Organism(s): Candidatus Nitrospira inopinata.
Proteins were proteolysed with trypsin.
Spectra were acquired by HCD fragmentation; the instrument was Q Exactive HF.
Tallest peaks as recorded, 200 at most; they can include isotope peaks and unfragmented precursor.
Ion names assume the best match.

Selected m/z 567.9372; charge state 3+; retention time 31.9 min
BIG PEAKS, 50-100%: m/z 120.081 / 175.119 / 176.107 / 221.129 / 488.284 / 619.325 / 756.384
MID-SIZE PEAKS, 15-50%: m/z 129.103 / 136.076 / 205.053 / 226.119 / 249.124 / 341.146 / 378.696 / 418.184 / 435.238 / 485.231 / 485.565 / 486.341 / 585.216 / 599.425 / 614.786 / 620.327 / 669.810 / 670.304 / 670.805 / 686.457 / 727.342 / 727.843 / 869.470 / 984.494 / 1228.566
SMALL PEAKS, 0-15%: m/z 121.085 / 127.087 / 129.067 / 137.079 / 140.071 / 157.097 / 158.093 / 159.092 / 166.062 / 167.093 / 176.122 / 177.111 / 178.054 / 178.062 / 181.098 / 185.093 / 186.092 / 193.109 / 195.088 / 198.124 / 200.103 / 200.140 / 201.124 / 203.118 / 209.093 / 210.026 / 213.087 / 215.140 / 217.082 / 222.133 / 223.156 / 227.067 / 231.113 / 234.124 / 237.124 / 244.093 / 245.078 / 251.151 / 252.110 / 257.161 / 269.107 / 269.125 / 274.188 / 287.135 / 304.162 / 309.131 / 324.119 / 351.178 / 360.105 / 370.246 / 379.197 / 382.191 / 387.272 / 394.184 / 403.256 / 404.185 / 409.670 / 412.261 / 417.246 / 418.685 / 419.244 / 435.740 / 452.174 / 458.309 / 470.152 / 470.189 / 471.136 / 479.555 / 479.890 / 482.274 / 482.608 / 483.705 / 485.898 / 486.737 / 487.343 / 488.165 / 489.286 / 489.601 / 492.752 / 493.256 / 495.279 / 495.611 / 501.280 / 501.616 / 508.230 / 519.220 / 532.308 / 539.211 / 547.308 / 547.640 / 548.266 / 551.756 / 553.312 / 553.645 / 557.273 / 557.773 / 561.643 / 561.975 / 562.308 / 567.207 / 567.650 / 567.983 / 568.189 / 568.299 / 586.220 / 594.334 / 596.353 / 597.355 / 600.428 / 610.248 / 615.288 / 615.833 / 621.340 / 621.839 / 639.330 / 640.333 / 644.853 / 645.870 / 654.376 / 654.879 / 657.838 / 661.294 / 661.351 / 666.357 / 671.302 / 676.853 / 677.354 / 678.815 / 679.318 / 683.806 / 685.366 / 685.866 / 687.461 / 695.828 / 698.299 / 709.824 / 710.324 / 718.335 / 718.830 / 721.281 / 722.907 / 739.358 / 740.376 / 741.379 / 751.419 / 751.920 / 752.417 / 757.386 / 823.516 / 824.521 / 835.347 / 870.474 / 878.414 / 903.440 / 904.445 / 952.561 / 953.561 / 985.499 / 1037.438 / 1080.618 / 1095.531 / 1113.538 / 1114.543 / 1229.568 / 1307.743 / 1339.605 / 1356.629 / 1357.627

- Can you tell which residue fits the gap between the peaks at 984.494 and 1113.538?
  Measured gap 129.044 versus residue mass 129.043: a match to glutamate (E).

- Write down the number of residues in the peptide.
  A total of 14 residues.

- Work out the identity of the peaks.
  120.081 (immonium F), 121.085 (immonium F 13C), 158.093 (y1-NH3), 175.119 (y1), 176.122 (y1 13C), 198.124 (int PQ-CO), 217.082 (int DE-CO), 221.129 (a2), 222.133 (a2 13C), 223.156 (int IH-CO), 226.119 (int PQ), 227.067 (int DE-H2O), 231.113 (b2-H2O), 244.093 (int QD), 245.078 (int DE), 249.124 (b2), 251.151 (int IH), 269.107 (int HM), 287.135 (y2-NH3), 304.162 (y2), 341.146 (int PQD), 360.105 (int DED), 378.696 (y6++), 379.197 (y6++ 13C), 382.191 (int IHM), 417.246 (y3), 435.238 (y7++), 435.740 (y7++ 13C), 470.189 (int PQDE), 485.231 (y12+++), 485.565 (y12+++ 13C), 485.898 (y12+++ 13C2), 488.165 (int QDED), 488.284 (y4), 489.286 (y4 13C), 492.752 (y8++), 493.256 (y8++ 13C), 548.266 (y9-H2O++), 557.273 (y9++), 557.773 (y9++ 13C), 585.216 (int PQDED), 586.220 (int PQDED 13C), 614.786 (y10++), 615.288 (y10++ 13C), 619.325 (y5), 620.327 (y5 13C), 669.810 (y11-H2O++), 670.304 (y11-NH3++), 670.805 (y11-NH3++ 13C), 671.302 (y11-NH3++ 13C2), 678.815 (y11++), 679.318 (y11++ 13C), 698.299 (int PQDEDI), 718.335 (y12-H2O++), 718.830 (y12-NH3++), 727.342 (y12++), 727.843 (y12++ 13C), 739.358 (y6-NH3), 756.384 (y6), 757.386 (y6 13C), 869.470 (y7), 870.474 (y7 13C), 984.494 (y8), 985.499 (y8 13C), 1095.531 (y9-H2O), 1113.538 (y9), 1114.543 (y9 13C), 1228.566 (y10), 1229.568 (y10 13C), 1339.605 (y11-NH3), 1356.629 (y11), 1357.627 (y11 13C)

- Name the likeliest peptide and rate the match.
  - FTPQDEDIHMAIER (secure)